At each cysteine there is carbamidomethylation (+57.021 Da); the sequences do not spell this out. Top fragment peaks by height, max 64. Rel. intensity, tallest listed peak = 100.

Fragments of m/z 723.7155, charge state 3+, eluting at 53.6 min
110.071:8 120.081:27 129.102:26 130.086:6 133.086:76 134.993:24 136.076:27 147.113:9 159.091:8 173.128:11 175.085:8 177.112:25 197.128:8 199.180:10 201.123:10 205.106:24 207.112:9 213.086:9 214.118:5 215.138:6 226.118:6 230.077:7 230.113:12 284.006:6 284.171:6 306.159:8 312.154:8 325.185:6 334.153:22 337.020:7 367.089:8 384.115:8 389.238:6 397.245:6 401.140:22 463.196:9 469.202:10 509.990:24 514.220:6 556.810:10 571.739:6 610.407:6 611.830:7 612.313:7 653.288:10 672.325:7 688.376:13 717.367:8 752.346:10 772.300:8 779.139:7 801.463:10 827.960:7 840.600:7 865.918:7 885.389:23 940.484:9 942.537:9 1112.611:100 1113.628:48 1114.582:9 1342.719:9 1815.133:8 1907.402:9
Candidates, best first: {"GNNDILSITQPDVIYQIHK with an M+1 precursor": "90%"}
Bonds covered: 7 of 18 | Organism: Homo sapiens | Observed mass: 2168.125 Da (M+1 peak) | Order not fixed by the main ion series: G1-D4, L6-Q10, P11-V13, Y15-I17
Identified fragments: 1112.611 = y9; 136.076 = Imm-Y; 129.102 = y1-H2O; 401.140 = b4; 688.376 = y5; 556.810 = y9^2; 801.463 = y6; 147.113 = y1; 110.071 = Imm-H; 384.115 = b4-NH3; 717.367 = precursor-H2O^3; 312.154 = internal PDV; 612.313 = y10-NH3^2; 611.830 = y10-H2O^2; 827.960 = y14^2; 514.220 = b5; 284.171 = y2; 130.086 = y1-NH3

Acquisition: The sample is from Homo sapiens. The protease here was trypsin. Fragmented using HCD.